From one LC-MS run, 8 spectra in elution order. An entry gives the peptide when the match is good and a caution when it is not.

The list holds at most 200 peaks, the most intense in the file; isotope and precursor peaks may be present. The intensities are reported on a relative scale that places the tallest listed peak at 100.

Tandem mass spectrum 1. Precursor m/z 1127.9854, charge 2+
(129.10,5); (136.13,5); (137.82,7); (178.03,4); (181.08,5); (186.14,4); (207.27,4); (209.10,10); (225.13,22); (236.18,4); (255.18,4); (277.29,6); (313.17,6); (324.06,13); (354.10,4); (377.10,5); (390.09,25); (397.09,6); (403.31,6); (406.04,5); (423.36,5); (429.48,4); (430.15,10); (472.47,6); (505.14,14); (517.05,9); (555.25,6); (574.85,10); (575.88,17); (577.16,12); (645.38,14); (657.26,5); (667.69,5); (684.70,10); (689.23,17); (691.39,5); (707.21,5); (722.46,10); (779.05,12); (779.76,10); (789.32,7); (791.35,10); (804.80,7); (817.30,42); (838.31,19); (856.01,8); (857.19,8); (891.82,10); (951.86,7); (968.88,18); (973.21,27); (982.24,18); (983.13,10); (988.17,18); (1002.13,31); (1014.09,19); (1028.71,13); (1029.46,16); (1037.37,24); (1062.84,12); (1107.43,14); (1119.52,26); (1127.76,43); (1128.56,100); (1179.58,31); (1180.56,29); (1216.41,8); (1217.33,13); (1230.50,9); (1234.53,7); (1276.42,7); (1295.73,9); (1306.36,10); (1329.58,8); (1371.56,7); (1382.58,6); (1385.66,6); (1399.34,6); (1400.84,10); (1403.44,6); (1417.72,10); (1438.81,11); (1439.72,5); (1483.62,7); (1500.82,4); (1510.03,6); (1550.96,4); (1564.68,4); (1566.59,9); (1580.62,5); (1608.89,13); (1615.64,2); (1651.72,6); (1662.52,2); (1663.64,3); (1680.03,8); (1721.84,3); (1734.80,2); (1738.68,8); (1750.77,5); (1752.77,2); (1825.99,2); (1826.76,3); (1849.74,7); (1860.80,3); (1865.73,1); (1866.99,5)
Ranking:
  YEHSGDGAGSAGQSLYVAN[Deamidated]HAY | 99%
Interpreted peaks: 390.09 y3; 505.14 y4; 838.31 y7; 691.39 y13^2; 1566.59 y16; 1738.68 y18; 982.24 y20^2; 430.15 b3; 517.05 b4; 689.23 b6; 817.30 b8; 1217.33 b13; 1580.62 b16; 1750.77 b18; 1865.73 b19; 1002.13 b20^2; 657.26 y6-H2O; 1663.64 y17-H2O; 1721.84 y18-NH3; 1662.52 b17-NH3; 789.32 a8; 1651.72 a17; 1037.37 b21^2 or y21-H2O^2

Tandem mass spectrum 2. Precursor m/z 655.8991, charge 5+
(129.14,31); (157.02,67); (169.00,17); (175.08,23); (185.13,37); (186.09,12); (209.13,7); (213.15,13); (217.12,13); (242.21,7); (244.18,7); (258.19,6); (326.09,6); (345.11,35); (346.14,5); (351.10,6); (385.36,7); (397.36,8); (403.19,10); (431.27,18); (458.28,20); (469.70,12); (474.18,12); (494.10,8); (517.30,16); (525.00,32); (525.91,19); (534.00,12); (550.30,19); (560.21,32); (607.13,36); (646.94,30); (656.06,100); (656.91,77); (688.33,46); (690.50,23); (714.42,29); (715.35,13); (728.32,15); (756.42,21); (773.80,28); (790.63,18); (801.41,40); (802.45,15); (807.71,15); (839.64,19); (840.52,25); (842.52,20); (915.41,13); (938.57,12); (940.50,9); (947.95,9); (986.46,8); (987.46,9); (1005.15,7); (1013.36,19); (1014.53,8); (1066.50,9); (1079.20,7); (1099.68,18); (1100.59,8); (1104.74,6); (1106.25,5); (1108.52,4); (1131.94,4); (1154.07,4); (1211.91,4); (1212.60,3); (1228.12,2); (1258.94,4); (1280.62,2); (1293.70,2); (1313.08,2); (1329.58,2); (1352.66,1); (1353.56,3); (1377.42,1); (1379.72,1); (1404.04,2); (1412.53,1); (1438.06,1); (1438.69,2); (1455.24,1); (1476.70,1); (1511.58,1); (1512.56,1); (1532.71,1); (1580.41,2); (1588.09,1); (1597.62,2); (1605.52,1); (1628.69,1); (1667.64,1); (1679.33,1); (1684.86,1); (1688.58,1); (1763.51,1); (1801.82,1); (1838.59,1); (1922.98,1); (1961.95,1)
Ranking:
  AIMSEAGVPVIEGYHGDDQSDQHLKEQAGR with a calcium ion in place of two protons (+37.947 Da) (unlocalised) | 90%
Interpreted peaks: 175.08 y1; 431.27 y4; 560.21 y5; 688.33 y6; 345.11 y6^2; 801.41 y7; 938.57 y8; 469.70 y8^2; 1066.50 y9; 534.00 y9^2; 756.42 y13^2; 842.52 y15^2; 1104.74 y19^2; 807.71 y21^3; 1258.94 y22^2; 839.64 y22^3; 915.41 y25^3; 987.46 y27^3; 185.13 b2; 403.19 b4; 646.94 b13^2; 728.32 b14^2; 940.50 b18^2; 1379.72 y12-NH3; 157.02 a2 or y1-H2O; 802.45 y7+i

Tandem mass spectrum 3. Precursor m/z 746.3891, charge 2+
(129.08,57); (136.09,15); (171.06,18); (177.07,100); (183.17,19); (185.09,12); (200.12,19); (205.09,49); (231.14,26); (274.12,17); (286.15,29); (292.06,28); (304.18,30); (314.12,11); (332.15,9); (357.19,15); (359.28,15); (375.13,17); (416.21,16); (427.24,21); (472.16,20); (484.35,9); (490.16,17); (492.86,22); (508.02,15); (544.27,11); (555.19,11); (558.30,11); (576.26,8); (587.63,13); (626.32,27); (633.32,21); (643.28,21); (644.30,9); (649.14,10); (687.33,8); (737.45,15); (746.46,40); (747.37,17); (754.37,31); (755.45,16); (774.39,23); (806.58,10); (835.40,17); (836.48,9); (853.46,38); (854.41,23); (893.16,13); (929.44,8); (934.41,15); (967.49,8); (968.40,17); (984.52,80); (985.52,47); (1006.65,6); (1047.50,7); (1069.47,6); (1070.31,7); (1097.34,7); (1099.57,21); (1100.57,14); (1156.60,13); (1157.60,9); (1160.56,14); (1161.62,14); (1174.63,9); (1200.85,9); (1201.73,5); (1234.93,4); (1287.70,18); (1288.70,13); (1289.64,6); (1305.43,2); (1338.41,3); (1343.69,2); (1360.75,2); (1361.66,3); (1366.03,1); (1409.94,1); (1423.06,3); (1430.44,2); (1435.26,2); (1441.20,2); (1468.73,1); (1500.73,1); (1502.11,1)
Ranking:
  GFSTDPISEQAKVI | 99%
Interpreted peaks: 231.14 y2; 359.28 y3; 558.30 y5; 687.33 y6; 774.39 y7; 984.52 y9; 492.86 y9^2; 1099.57 y10; 1287.70 y12; 205.09 b2; 292.06 b3; 934.41 b9; 1360.75 b13; 967.49 y9-NH3; 274.12 b3-H2O; 375.13 b4-H2O; 490.16 b5-H2O; 1343.69 b13-NH3; 177.07 a2; 737.45 parent-H2O^2; 985.52 y9+i; 1100.57 y10+i; 1288.70 y12+i

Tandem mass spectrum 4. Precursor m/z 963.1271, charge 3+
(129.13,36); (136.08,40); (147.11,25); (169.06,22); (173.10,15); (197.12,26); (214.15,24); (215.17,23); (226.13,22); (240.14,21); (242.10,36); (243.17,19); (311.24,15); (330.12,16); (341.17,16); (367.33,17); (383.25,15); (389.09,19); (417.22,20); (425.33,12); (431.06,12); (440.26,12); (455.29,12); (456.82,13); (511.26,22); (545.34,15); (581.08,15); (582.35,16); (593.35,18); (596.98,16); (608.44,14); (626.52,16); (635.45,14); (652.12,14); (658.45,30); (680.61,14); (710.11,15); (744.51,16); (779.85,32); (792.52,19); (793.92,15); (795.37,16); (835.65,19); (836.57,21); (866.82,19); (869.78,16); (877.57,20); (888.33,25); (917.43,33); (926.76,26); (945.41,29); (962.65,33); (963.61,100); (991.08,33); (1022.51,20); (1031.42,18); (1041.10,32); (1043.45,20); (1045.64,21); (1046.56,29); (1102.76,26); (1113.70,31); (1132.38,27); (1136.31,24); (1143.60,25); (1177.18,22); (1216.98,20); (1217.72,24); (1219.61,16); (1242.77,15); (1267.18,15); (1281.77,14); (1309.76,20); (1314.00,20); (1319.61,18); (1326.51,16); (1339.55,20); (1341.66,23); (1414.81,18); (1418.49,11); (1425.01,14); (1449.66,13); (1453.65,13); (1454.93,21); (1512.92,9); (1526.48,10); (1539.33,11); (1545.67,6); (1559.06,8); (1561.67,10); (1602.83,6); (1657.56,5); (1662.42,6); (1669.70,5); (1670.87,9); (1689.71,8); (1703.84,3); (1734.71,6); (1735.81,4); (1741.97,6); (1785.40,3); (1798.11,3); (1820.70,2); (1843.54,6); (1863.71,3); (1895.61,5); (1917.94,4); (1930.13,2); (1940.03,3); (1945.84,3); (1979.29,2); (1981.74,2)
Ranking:
  QLSQAPALPMT[Phospho]PVMNSSQMHLNVANK | 70%
Interpreted peaks: 147.11 y1; 431.06 y4; 545.34 y5; 658.45 y6; 795.37 y7; 926.76 y8; 1669.70 y15; 835.65 y15^2; 1981.74 y17; 1132.38 y20^2; 242.10 b2; 1414.81 b13; 1545.67 b14; 917.43 b17^2; 1314.00 b24^2; 129.13 y1-H2O; 1217.72 b12-H3PO4; 1561.67 b15-H3PO4; 214.15 a2; 991.08 y18-H3PO4^2 or y17^2

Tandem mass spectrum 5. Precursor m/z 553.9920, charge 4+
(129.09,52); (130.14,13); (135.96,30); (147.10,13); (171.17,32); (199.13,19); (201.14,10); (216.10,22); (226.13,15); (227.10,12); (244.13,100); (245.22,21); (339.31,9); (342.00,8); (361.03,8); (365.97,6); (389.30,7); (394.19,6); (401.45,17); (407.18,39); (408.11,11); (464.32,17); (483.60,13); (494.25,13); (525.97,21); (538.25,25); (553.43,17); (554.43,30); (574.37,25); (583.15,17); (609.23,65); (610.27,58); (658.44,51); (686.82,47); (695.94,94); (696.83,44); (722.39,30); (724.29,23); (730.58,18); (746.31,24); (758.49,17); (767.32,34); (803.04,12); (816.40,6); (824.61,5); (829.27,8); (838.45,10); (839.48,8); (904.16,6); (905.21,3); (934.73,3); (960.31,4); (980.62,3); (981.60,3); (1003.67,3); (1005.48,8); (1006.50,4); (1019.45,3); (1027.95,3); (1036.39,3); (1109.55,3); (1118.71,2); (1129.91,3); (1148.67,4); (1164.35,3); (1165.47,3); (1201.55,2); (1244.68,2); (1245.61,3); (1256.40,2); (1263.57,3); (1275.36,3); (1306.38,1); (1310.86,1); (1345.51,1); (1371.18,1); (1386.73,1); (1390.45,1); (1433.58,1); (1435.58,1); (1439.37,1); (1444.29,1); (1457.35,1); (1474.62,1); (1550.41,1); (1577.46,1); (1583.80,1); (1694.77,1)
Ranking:
  SKYDDITPEDIMSAAMYPK and a calcium ion in place of two protons (+37.947 Da), position not fixed by the fragments | 90%
Interpreted peaks: 147.10 y1; 244.13 y2; 407.18 y3; 538.25 y4; 767.32 y7; 1164.35 y10; 583.15 y10^2; 1390.45 y12; 695.94 y12^2; 746.31 y13^2; 216.10 b2; 494.25 b4; 722.39 b6; 658.44 b11^2; 724.29 b12^2; 838.45 b15^2; 904.16 b16^2; 129.09 y1-H2O; 226.13 y2-H2O; 389.30 y3-H2O; 686.82 y12-H2O^2; 199.13 b2-NH3; 758.49 b13-H2O^2; 829.27 b15-H2O^2; 609.23 y5 or b5; 803.04 y14^2 or b14^2; 135.96 Y immonium; 408.11 y3+i

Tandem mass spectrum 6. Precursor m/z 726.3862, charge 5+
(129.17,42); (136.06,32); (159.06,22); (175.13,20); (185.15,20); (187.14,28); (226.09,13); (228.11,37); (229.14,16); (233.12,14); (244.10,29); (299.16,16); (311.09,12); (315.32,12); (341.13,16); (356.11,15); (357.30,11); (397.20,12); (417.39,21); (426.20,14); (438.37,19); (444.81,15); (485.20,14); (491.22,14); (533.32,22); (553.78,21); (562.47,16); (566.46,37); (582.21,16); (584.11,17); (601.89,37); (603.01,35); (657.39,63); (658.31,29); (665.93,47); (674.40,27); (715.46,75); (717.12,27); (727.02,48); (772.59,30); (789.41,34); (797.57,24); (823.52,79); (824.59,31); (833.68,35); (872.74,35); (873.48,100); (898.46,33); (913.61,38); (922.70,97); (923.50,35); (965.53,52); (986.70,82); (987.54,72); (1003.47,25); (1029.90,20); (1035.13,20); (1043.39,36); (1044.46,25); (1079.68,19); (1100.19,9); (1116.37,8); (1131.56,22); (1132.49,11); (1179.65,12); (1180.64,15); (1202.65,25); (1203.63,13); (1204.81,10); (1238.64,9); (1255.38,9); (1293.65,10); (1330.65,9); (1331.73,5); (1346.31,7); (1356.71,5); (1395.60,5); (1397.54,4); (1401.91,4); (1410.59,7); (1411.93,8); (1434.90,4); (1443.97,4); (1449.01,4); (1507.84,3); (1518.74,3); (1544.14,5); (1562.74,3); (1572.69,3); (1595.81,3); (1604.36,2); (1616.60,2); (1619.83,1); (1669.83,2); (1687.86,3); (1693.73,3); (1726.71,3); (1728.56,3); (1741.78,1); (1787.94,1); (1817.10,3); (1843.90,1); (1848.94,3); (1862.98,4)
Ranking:
  KGNTPLWLAANGGHLDVVQLLVQAGADVDAADNRK at M+1 | 50%
  KGNTPLWLAAN[Deamidated]GGHLDVVQLLVQAGADVDAADNRK | 35%
Interpreted peaks, taking the likeliest candidate: 417.39 y3; 674.40 y6; 789.41 y7; 444.81 y8^2; 1003.47 y9; 1131.56 y11; 566.46 y11^2; 601.89 y12^2; 1330.65 y13; 665.93 y13^2; 715.46 y14^2; 797.57 b7; 491.22 b9^2; 584.11 b11^2; 823.52 b16^2; 872.74 b17^2; 1843.90 b18; 922.70 b18^2; 986.70 b19^2; 1043.39 b20^2; 129.17 y1-H2O; 913.61 b18-H2O^2; 1202.65 y12 or y23^2; 159.06 W immonium; 1132.49 y11+i; 1331.73 y13+i

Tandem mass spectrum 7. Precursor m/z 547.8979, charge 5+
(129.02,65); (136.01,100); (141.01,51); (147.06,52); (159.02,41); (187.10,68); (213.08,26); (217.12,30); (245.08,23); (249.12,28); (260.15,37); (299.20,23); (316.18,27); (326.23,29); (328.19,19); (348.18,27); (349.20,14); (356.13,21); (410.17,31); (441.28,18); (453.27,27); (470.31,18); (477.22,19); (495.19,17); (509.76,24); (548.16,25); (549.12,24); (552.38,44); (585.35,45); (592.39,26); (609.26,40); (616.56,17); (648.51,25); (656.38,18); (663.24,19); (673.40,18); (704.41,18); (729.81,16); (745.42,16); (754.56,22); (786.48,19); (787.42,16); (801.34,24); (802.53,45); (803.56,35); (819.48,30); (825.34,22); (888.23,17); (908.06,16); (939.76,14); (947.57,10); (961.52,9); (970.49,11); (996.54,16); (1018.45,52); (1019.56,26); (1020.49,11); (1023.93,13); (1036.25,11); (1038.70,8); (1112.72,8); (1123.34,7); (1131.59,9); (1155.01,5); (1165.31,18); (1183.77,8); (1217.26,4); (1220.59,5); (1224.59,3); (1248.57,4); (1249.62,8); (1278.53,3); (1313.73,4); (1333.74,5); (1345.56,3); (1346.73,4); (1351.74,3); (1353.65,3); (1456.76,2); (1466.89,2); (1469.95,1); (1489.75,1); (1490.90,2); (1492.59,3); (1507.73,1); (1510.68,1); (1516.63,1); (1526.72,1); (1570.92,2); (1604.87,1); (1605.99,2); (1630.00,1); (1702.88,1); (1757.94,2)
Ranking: no reliable match

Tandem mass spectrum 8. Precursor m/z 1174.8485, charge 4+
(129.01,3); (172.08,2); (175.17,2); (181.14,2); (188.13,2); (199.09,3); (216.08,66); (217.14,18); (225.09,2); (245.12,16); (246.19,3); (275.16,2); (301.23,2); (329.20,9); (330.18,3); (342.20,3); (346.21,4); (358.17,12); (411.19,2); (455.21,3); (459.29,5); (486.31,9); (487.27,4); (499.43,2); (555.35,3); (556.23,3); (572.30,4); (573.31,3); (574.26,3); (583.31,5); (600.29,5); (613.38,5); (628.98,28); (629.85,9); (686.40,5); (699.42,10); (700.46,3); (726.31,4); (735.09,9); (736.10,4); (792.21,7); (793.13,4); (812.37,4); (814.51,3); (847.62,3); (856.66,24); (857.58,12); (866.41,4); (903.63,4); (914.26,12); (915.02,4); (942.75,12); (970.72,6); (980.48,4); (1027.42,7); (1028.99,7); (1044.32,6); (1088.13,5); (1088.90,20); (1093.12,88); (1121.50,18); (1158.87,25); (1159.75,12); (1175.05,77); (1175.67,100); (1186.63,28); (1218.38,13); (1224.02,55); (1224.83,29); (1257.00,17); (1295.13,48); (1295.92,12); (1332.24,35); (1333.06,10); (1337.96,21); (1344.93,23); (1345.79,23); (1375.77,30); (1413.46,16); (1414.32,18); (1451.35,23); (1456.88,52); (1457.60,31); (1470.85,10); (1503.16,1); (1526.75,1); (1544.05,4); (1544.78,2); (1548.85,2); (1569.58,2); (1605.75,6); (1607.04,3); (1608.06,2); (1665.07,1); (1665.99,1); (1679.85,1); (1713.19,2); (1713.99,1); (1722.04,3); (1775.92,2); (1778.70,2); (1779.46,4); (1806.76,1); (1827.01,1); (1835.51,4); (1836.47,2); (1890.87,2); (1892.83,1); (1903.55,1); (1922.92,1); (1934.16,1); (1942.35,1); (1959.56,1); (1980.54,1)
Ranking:
  TNIPFLQNVLNNNQFLHGTVDTQFIDENPDLFNLRPVQNR at M+1 | 30%
  TNIPFLQNVLNNNQFLHGTVDTQFIDEN[Deamidated]PDLFNLRPVQNR | 25%
  TNIPFLQNVLNNNQFLHGTVDTQ[Deamidated]FIDENPDLFNLRPVQNR | 15%
  TNIPFLQNVLNNN[Deamidated]QFLHGTVDTQFIDENPDLFNLRPVQNR | 5%
Interpreted peaks, taking the likeliest candidate: 175.17 y1; 613.38 y5; 572.30 y9^2; 628.98 y10^2; 735.09 y12^2; 792.21 y13^2; 856.66 y14^2; 914.26 y15^2; 970.72 y16^2; 1044.32 y17^2; 1158.87 y19^2; 1344.93 y23^2; 1413.46 y24^2; 942.75 y24^3; 1778.70 y30^2; 1224.02 y31^3; 1295.13 y33^3; 1456.88 y37^3; 216.08 b2; 329.20 b3; 686.40 b6; 814.51 b7; 1027.42 b9; 199.09 b2-NH3; 555.35 b5-H2O; 188.13 a2; 301.23 a3

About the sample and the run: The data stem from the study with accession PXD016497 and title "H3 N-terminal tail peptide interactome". The sample analysed here came from Xenopus laevis. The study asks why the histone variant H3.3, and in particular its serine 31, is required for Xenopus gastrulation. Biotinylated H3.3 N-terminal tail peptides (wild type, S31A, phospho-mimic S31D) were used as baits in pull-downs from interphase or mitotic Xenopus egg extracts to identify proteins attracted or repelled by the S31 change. Sample details: material: egg extract; extract: biotinylated H3.3 N-terminal tail peptide pull-down, streptavidin beads. Cleaved with trypsin. Fragment spectra were generated by HCD and measured on Orbitrap Fusion. The fragment scans are low resolution (about ±0.5 m/z).